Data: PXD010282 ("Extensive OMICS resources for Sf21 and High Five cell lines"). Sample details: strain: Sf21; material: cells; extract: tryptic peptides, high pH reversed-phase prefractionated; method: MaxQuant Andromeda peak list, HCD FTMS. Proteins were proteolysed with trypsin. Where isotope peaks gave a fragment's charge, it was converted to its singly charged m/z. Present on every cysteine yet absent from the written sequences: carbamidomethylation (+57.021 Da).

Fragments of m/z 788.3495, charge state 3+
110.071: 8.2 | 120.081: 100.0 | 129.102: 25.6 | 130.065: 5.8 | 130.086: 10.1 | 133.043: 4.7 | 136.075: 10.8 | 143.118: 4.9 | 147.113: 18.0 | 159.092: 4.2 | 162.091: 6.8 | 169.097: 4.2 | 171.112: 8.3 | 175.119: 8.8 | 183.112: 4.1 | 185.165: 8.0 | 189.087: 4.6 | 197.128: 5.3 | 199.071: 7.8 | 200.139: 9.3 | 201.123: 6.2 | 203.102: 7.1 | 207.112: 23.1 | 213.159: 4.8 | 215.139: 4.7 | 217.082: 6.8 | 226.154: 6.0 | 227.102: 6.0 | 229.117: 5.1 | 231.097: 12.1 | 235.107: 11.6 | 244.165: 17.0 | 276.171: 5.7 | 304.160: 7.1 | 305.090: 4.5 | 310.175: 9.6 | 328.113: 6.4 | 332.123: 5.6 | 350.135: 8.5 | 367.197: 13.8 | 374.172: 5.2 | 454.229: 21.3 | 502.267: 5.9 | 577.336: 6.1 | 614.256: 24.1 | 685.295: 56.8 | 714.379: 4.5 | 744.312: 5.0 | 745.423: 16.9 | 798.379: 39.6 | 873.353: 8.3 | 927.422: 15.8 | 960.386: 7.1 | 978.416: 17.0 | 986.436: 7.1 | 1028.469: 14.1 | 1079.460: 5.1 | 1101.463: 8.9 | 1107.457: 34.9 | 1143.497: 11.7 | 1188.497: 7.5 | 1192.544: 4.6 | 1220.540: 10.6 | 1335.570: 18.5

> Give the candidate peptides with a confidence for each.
{"FSDLERDDELDTEIACSGYK": "confident"}

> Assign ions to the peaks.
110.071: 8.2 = none | 120.081: 100.0 = immonium F | 129.102: 25.6 = y1-18 | 130.065: 5.8 = none | 130.086: 10.1 = y1-17 | 133.043: 4.7 = immonium C(cam) | 136.075: 10.8 = immonium Y | 143.118: 4.9 = none | 147.113: 18.0 = y1 | 159.092: 4.2 = none | 162.091: 6.8 = none | 169.097: 4.2 = none | 171.112: 8.3 = none | 175.119: 8.8 = none | 183.112: 4.1 = none | 185.165: 8.0 = none | 189.087: 4.6 = internal DT-28 | 197.128: 5.3 = none | 199.071: 7.8 = internal DT-18 | 200.139: 9.3 = none | 201.123: 6.2 = internal DL-28 | 203.102: 7.1 = internal TE-28 | 207.112: 23.1 = a2 | 213.159: 4.8 = none | 215.139: 4.7 = none | 217.082: 6.8 = internal DT | 226.154: 6.0 = none | 227.102: 6.0 = none | 229.117: 5.1 = internal DL | 231.097: 12.1 = internal TE | 235.107: 11.6 = b2 | 244.165: 17.0 = none | 276.171: 5.7 = none | 304.160: 7.1 = none | 305.090: 4.5 = internal CSG | 310.175: 9.6 = y2 | 328.113: 6.4 = none | 332.123: 5.6 = b3-18 | 350.135: 8.5 = b3 | 367.197: 13.8 = y3 | 374.172: 5.2 = none | 454.229: 21.3 = y4 | 502.267: 5.9 = none | 577.336: 6.1 = none | 614.256: 24.1 = y5 | 685.295: 56.8 = y6 | 714.379: 4.5 = none | 744.312: 5.0 = none | 745.423: 16.9 = none | 798.379: 39.6 = y7 | 873.353: 8.3 = none | 927.422: 15.8 = y8 | 960.386: 7.1 = none | 978.416: 17.0 = b8 | 986.436: 7.1 = none | 1028.469: 14.1 = y9 | 1079.460: 5.1 = a9 | 1101.463: 8.9 = none | 1107.457: 34.9 = b9 | 1143.497: 11.7 = y10 | 1188.497: 7.5 = none | 1192.544: 4.6 = a10 | 1220.540: 10.6 = b10 | 1335.570: 18.5 = b11

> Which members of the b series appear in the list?
b2, b3, b8, b9, b10 and b11.